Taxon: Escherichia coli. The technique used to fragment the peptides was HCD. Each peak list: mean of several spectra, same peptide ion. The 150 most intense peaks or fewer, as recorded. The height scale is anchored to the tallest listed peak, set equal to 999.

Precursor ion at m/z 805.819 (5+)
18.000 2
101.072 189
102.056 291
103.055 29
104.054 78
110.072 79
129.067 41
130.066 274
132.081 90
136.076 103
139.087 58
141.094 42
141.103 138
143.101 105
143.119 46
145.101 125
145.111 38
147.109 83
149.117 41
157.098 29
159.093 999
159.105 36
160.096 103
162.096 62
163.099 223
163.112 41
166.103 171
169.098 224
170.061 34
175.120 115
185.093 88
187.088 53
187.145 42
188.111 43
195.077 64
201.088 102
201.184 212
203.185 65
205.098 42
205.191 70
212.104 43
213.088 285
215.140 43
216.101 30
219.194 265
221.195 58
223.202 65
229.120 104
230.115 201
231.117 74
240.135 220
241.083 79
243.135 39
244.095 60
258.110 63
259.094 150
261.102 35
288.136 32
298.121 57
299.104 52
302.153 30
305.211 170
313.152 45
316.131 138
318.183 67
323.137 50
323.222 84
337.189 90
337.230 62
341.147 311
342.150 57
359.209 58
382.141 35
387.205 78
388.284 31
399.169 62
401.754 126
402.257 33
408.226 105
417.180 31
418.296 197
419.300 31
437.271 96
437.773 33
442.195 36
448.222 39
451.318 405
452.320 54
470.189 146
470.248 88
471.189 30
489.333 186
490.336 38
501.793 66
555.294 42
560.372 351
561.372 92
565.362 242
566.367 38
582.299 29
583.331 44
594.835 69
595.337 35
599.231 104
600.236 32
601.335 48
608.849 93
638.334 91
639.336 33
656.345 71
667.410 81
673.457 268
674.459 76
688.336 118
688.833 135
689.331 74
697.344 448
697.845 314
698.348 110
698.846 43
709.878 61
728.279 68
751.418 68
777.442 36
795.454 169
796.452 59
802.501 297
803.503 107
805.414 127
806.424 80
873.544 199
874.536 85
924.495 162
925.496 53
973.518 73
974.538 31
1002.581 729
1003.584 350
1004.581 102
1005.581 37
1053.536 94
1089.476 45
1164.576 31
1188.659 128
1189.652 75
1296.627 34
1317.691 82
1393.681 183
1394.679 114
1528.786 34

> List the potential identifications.
#1 (+304.21)-LAAIEAEWETQPAPAAFTLFGIPDQEEETNK(+304.21) - secure

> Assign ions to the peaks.
159.093 is imm(W), 1002.581 is b7, 697.344 is y9²⁺, 451.318 is y1, 560.372 is b3, 1003.584 is b7 13C, 697.845 is y9²⁺ 13C, 341.147 is int(PDQ), 802.501 is b5, 102.056 is imm(E), 213.088 is int(PD), 673.457 is b4, 565.362 is y2, 169.098 is int(PA), 240.135 is int(APA), 230.115 is int(TQ), 873.544 is b6, 418.296 is b1, 101.072 is imm(Q), 489.333 is b2, 1393.681 is y9, 305.211 is cleaved tag, 795.454 is y4, 924.495 is y5, 259.094 is int(EE), 470.189 is int(PDQE), 316.131 is int(EW), 141.103 is int(PA-CO), 688.833 is y9-NH3²⁺, 1188.659 is b8, 688.336 is y9-H2O²⁺, 1394.679 is y9 13C, 698.348 is y9²⁺ 13C2, 803.503 is b5 13C, 408.226 is int(PAPAA), 599.231 is int(PDQEE), 160.096 is imm(W) 13C, 1004.581 is b7 13C2, 201.088 is int(EA), 1053.536 is y6, 561.372 is b3 13C, 337.189 is int(PAPA), 185.093 is int(PD-CO), 874.536 is b6 13C, 1317.691 is b9, 241.083 is int(EE-H2O), 387.205 is int(PAAF), 674.459 is b4 13C, 1189.652 is b8 13C, 231.117 is int(TQ) 13C, 689.331 is y9-NH3²⁺ 13C, 728.279 is int(PDQEEE), 318.183 is int(LFG), 258.110 is int(QE), 399.169 is int(WET-H2O), 244.095 is int(DQ), 796.452 is y4 13C, 298.121 is int(EW-H2O), 342.150 is int(PDQ) 13C, 452.320 is y1 13C, 925.496 is y5 13C, 601.335 is int(PAAFTL), 215.140 is int(TL), 212.104 is int(TQ-H2O), 698.846 is y9²⁺ 13C3, 187.145 is int(TL-CO), 205.098 is int(FG), 555.294 is int(PAPAAF), 243.135 is int(IE), 566.367 is y2 13C, 490.336 is b2 13C, 1005.581 is b7 13C3, 777.442 is y4-H2O, 1296.627 is y8, 1528.786 is b11-H2O, 288.136 is int(EW-CO), 600.236 is int(PDQEE) 13C, 1164.576 is y7-NH3, 419.300 is b1 13C, 417.180 is int(WET), 216.101 is int(TN), 471.189 is int(PDQE) 13C, 582.299 is y7-H2O²⁺

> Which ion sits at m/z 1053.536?
m/z 1053.536 is y6: the last 6 residues (EEETNK), charge 1+.

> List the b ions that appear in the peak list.
b1, b2, b3, b4, b5, b6, b7, b8 and b9.

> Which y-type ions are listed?
y1, y2, y4, y5, y6, y8 and y9.

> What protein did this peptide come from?
Cytochrome bd-I ubiquinol oxidase subunit 1 (cydA, P0ABJ9), residues 253 to 283.